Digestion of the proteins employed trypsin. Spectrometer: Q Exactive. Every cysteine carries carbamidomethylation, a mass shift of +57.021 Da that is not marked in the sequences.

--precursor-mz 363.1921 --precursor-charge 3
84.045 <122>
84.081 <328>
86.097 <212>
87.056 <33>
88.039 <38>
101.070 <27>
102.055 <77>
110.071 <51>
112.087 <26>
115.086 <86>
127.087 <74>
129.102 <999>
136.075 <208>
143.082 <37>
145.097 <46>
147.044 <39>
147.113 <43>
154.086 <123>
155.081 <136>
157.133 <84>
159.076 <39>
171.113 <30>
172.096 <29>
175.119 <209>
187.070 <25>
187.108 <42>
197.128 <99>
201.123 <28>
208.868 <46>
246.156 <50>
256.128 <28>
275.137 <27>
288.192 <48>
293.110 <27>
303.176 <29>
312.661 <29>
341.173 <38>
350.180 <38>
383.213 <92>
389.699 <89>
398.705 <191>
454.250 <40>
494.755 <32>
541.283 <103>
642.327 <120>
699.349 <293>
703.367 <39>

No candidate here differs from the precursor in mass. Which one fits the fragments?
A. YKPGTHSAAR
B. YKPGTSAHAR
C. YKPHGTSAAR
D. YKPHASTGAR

The answer is B, YKPGTSAHAR. The counts of b and y ions that match are 7 for A, 9 for B, 5 for C and 6 for D.

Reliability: near certain
What each peak is: 175.119 -> y1 | 246.156 -> y2 | 383.213 -> y3 | 454.250 -> y4 | 541.283 -> y5 | 642.327 -> y6 | 699.349 -> y7 | 350.180 -> y7 2+ | 398.705 -> y8 2+ | 312.661 -> y6-H2O 2+ | 341.173 -> y7-H2O 2+ | 389.699 -> y8-H2O 2+ | 275.137 -> b2-NH3 | 256.128 -> internal-PGT | 84.081 -> imm. K-NH3 | 110.071 -> imm. H | 112.087 -> imm. R-NH3 | 136.075 -> imm. Y